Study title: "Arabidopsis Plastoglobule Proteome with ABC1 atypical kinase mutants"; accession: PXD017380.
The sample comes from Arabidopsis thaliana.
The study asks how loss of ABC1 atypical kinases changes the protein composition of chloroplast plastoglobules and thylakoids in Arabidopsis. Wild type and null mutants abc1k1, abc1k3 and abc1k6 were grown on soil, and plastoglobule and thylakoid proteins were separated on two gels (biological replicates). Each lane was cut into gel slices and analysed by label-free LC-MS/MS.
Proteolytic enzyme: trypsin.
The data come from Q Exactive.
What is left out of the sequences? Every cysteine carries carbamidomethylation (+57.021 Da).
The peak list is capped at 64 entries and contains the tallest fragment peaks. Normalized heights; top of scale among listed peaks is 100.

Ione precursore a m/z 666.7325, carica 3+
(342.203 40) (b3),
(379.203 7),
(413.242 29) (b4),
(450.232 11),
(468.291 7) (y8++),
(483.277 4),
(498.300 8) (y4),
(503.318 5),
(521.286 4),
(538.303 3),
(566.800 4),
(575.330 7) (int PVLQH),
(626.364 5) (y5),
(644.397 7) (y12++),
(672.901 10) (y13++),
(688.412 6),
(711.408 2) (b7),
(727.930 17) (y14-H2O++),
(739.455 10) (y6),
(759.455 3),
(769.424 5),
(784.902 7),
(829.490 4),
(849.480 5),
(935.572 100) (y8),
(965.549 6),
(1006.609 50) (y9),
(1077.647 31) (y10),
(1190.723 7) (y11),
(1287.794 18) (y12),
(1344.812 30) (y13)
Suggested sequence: [Formyl]-SLLALQGPLAAPVLQHLTK
Confidence in the match: 0.75
Other possibilities: S[Formyl]LLALQGPLAAPVLQHLTK [0.15]
Localization is not certain.